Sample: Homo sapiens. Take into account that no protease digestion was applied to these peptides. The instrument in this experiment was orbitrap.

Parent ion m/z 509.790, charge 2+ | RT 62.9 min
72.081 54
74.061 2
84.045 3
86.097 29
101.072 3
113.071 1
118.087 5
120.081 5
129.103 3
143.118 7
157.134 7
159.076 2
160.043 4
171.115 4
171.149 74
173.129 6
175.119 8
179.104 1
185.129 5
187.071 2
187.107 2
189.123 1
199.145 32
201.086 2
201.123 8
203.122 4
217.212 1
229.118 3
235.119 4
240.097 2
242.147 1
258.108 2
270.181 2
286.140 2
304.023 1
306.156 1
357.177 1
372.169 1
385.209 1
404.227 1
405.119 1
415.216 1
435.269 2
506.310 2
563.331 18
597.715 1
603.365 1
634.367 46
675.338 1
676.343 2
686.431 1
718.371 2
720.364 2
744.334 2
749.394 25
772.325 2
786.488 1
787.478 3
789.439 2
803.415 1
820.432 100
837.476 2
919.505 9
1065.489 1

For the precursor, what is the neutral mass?
1017.565 Da, which is the difference m/z − 1.00728 multiplied by 2.

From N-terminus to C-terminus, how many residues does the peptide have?
The peptide is 10 residues long.

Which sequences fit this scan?
VVADAGAFLR (very strong)

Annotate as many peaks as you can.
y(8) (820.43), a(2) (171.15), imm(V) (72.08), y(6) (634.37), b(2) (199.15), imm(L/I) (86.10), y(7) (749.39), y(5) (563.33), y(9) (919.51), y(1) (175.12), VA-CO internal (143.12), imm(F) (120.08), VA internal (171.12), y(4) (506.31), VAD internal (286.14), y(3) (435.27), b(3) (270.18), AD internal (187.07), ADA internal (258.11), AD-CO internal (159.08), VADA internal (357.18), b(4) (385.21)

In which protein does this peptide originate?
RNA-binding protein NOB1 (NOB1, Q9ULX3), residues 7 to 16.